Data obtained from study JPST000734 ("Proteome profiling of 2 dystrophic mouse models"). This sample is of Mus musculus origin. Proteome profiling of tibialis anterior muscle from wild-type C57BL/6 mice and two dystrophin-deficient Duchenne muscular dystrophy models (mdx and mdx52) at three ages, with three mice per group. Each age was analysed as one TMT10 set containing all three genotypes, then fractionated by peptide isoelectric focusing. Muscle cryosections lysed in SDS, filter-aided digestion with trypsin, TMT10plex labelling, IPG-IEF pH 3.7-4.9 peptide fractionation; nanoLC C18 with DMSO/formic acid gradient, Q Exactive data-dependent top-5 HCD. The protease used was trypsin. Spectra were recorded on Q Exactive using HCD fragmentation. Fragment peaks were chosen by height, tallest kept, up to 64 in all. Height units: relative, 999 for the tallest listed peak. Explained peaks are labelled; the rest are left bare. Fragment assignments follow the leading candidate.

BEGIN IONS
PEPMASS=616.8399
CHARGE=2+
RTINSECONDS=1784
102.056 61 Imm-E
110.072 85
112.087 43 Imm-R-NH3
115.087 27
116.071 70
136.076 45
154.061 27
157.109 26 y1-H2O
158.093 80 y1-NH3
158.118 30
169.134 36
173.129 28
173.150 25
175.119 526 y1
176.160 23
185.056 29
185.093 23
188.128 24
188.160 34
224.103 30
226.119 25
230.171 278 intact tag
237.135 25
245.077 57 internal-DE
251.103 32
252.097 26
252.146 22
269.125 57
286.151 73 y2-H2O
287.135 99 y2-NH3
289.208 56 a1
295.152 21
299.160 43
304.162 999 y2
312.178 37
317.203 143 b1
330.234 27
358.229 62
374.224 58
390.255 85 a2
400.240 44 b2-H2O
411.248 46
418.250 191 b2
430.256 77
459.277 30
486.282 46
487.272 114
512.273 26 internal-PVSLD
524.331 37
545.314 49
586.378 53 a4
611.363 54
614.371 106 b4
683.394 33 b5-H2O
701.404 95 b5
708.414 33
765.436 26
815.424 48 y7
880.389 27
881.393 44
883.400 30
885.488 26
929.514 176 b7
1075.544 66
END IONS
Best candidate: (+229.16)-STPVSLDER
Match confidence: 0.99
Calculated monoisotopic mass: 1231.6611 Da
Cleavages seen: 6 of 8
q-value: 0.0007
Protein match: DmX-like protein 1 (Dmxl1, Q6PNC0)
Neutral mass: 1231.665 Da